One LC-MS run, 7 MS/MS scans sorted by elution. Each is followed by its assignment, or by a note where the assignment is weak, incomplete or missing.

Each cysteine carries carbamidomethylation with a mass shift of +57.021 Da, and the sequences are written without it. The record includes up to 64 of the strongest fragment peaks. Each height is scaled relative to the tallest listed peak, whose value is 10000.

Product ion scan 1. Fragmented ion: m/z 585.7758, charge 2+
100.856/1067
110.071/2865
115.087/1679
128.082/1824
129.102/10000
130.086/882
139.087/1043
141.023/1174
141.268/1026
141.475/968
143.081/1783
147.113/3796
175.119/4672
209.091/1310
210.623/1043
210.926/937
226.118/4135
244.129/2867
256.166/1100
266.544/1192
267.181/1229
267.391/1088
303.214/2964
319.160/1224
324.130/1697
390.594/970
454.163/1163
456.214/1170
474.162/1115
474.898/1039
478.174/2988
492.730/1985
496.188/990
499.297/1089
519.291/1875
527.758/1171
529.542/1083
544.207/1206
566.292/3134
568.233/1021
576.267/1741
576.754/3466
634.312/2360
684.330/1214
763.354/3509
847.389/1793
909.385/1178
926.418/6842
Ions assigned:
y1	175.119
y2	303.214
y4	519.291
y5	634.312
y6	763.354
y7	926.418
y8++	527.758
b2	244.129
y7-NH3	909.385
b2-H2O	226.118
prec-H2O++	576.267
prec-NH3++	576.754
Candidate sequences:
- DKYEDSEKR at M+1 (99%)
Molecular formula: C48H76N14O20
Bond coverage: 7 of 8

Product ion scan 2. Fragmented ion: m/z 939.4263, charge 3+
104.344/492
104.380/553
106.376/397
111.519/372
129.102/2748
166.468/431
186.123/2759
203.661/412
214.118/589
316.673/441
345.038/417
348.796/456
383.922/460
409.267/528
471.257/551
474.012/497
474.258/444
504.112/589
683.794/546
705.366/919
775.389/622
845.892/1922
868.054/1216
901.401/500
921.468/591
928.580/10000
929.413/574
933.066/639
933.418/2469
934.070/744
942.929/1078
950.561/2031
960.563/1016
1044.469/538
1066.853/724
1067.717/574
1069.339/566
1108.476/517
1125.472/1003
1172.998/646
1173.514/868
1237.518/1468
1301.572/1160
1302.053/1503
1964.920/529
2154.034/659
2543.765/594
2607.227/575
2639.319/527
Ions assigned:
y8	775.389
y17++	845.892
y19++	942.929
y22++	1108.476
y23++	1172.998
y24++	1237.518
y25++	1301.572
y25+++	868.054
b2	214.118
b4	471.257
b10	1125.472
y1-H2O	129.102
a2	186.123
prec-H2O+++	933.066
prec-NH3+++	933.418
Candidate sequences:
- NVKEEESDGHPSQSGDKTDSAGVEANK at M+1 (90%)
Molecular formula: C112H179N35O50
Bond coverage: 7 of 26

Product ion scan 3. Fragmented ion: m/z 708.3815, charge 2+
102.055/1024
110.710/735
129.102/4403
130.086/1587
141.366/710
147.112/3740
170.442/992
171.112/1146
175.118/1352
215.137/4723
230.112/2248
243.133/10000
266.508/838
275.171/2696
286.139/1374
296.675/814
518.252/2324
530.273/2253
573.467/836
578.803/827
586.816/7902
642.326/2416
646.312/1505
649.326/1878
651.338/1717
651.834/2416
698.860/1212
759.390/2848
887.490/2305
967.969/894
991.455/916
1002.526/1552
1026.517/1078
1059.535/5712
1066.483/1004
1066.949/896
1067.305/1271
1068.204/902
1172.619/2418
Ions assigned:
y1	147.112
y3	275.171
y5	518.252
y6	646.312
y7	759.390
y8	887.490
y9	1002.526
y10	1059.535
y10++	530.273
y11	1172.619
y11++	586.816
y12++	651.338
b2	243.133
y1-H2O	129.102
y1-NH3	130.086
y12-H2O++	642.326
a2	215.137
int IG	171.112
int IGD	286.139
immonium E	102.055
y12++ isotope	651.834
Candidate sequences:
- LEIGDKLQNEGAK at M+1 (99%)
Molecular formula: C60H103N17O22
Bond coverage: 10 of 12
Protein match: Uncharacterized protein (AXG93_1478s1110, A0A176VKS8)
Protein's organism: Marchantia polymorpha

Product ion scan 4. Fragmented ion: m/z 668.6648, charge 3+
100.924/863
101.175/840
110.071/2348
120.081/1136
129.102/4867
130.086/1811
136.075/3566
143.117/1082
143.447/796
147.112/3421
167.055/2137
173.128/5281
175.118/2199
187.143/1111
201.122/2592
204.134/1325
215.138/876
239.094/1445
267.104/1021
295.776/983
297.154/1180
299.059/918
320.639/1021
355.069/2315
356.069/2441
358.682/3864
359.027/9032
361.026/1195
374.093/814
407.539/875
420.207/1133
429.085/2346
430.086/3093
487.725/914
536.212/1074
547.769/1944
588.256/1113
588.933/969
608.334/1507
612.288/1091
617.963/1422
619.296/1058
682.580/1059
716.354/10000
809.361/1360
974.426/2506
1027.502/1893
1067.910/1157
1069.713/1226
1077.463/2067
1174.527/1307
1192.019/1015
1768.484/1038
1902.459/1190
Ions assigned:
y1	147.112
y4	420.207
y6	619.296
y7	716.354
y7++	358.682
b2	201.122
b9	1027.502
b10	1174.527
y1-H2O	129.102
y1-NH3	130.086
a2	173.128
int PAQ	297.154
Candidate sequences:
- TVLRPESEDM[+15.9949]LPAQASDK at M+1 (90%)
Molecular formula: C83H139N23O32S
Bond coverage: 7 of 17

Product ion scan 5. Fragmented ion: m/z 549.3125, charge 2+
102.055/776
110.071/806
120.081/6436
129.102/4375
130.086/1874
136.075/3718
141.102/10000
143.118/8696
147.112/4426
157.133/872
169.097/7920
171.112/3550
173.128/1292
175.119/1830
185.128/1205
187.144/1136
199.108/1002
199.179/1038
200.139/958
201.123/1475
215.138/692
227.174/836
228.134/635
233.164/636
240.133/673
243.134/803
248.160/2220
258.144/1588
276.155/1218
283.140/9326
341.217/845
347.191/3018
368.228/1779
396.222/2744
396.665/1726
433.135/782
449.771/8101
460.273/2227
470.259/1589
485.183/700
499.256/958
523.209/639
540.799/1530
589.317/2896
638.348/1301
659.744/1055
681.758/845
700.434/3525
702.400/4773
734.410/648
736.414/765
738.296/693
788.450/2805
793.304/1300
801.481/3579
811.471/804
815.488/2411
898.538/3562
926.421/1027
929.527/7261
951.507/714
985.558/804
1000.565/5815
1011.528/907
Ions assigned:
y1	147.112
y2	276.155
y3	347.191
y4	460.273
y5	589.317
y6	702.400
y7	815.488
y8	929.527
y9	1000.565
b2	169.097
b3	283.140
b4	396.222
b6	638.348
b9	951.507
y1-H2O	129.102
y1-NH3	130.086
y2-H2O	258.144
b7-NH3	734.410
a2	141.102
a4	368.228
prec-NH3++	540.799
int IA-CO	157.133
int IA	185.128
int LL-CO	199.179
int NL-CO	200.139
int LE-CO	215.138
int LL	227.174
int NL	228.134
int LE	243.134
int NLL	341.217
int NLLE	470.259
immonium E	102.055
Candidate sequences:
- PANLLEIAEK (99%)
Molecular formula: C49H84N12O16
Bond coverage: 9 of 9

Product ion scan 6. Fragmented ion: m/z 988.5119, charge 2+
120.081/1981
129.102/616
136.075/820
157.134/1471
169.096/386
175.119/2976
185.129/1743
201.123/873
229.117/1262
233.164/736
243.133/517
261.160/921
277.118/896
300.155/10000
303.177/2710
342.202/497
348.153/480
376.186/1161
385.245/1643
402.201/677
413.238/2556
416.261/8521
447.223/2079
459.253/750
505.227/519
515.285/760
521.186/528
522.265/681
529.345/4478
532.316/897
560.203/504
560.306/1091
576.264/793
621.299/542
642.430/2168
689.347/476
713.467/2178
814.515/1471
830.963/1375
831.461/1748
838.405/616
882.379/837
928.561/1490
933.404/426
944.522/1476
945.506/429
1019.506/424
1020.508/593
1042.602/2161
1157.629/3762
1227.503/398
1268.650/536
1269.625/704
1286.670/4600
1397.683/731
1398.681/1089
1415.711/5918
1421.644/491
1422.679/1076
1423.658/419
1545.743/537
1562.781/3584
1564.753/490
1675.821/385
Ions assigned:
y1	175.119
y2	303.177
y3	416.261
y4	529.345
y5	642.430
y6	713.467
y7	814.515
y8	928.561
y9	1042.602
y10	1157.629
y11	1286.670
y12	1415.711
y13	1562.781
b2	185.129
b3	300.155
b4	413.238
b5	560.306
b6	689.347
y11-H2O	1268.650
y12-NH3	1398.681
y13-NH3	1545.743
a2	157.134
a4	385.245
a5	532.316
int LD-CO	201.123
int LD	229.117
int LF-CO	233.164
int LF	261.160
int FE	277.118
int LDL	342.202
int DLF	376.186
int DLFE	505.227
int FEED	521.186
immonium F	120.081
Candidate sequences:
- ALDLFEEDNNTALILQR at M+1 (99%)
Molecular formula: C86H139N23O30
Bond coverage: 15 of 16

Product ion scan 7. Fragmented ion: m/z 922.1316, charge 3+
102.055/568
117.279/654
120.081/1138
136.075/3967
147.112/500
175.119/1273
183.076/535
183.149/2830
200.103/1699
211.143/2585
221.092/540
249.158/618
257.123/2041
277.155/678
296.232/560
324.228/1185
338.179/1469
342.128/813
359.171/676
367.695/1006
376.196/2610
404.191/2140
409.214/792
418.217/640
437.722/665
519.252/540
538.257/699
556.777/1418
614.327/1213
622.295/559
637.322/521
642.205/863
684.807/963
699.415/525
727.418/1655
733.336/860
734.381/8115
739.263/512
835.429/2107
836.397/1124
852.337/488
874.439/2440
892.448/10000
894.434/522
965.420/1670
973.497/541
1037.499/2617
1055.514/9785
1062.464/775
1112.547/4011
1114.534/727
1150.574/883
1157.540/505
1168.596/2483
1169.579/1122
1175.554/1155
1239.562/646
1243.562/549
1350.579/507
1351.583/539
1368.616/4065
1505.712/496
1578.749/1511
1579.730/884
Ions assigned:
y1	175.119
y10	1112.547
y10++	556.777
y11++	622.295
y13	1505.712
b10	973.497
a1	102.055
immonium Y	136.075
Candidate sequences:
- EMATAAITALNGIYVMPGCDQPLAVR at M+2 (55%)
- something else (45%)

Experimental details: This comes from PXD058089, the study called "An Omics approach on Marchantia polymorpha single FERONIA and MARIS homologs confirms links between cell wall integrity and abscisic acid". The sample analysed here came from Marchantia polymorpha. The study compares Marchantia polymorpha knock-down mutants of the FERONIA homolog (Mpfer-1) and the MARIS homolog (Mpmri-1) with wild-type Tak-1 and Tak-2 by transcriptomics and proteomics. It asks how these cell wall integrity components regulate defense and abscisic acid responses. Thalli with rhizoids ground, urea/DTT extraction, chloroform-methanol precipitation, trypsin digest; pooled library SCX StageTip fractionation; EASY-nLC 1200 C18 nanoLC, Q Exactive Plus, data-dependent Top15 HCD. Conditions of this sample: run type: fraction series; material: thallus with rhizoids; pooled conditions: Tak-1, Tak-2, Mpfer-1, Mpmri-1; extract: strong cation exchange fractionation; fraction: SCX fraction 7. Digestion of the proteins employed trypsin. Setup: Q Exactive Plus, HCD.